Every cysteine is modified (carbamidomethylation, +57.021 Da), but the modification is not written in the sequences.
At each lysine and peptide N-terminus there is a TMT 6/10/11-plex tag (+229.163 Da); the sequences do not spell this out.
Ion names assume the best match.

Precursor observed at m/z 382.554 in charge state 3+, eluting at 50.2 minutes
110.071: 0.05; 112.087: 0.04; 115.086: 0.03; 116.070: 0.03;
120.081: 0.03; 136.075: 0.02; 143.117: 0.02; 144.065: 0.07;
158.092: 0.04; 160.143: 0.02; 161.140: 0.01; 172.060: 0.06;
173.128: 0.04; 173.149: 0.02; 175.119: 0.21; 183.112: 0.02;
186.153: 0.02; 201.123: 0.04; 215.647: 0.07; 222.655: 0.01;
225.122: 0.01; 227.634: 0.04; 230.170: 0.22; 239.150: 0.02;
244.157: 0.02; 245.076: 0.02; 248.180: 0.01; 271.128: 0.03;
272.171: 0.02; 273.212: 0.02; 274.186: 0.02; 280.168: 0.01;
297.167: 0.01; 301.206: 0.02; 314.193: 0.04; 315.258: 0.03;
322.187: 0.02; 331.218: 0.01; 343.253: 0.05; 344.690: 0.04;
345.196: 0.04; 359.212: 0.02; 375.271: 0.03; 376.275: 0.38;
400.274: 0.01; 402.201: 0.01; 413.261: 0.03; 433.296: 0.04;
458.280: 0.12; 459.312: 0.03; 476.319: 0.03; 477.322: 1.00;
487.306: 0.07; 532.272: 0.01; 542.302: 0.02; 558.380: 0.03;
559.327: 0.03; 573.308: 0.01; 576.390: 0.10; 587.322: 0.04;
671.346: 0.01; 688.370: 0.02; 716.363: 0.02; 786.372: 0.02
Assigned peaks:
175.119: y1 +R
331.218: y2 +R
215.647: y3^2 +V
559.327: y4 +E
280.168: y4^2
688.370: y5 +E
344.690: y5^2
402.201: y6^2 +D
343.253: b1 +I
458.280: b2 +D
587.322: b3 +E
716.363: b4 +E
158.092: y1-17
314.193: y2-17
413.261: y3-17
542.302: y4-17
671.346: y5-17
786.372: y6-17
315.258: a1
112.087: R-17 immonium
230.170: whole tag
Match: IDEEVRR - almost certain
Theoretical neutral mass: 1144.6403 Da
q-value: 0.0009
Protein match: Double-strand break repair protein MRE11 (MRE11, P49959)
Organism: Homo sapiens
Measured neutral mass: 1144.640 Da
Residues whose order the peaks leave open: none

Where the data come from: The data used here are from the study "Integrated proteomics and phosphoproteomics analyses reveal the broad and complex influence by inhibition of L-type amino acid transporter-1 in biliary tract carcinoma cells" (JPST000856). Species sampled: Homo sapiens. Experimental condition: strain: HuCCT1; material: biliary tract cancer cells; extract: whole proteome. Proteolysis: trypsin. Source instrument: Q Exactive.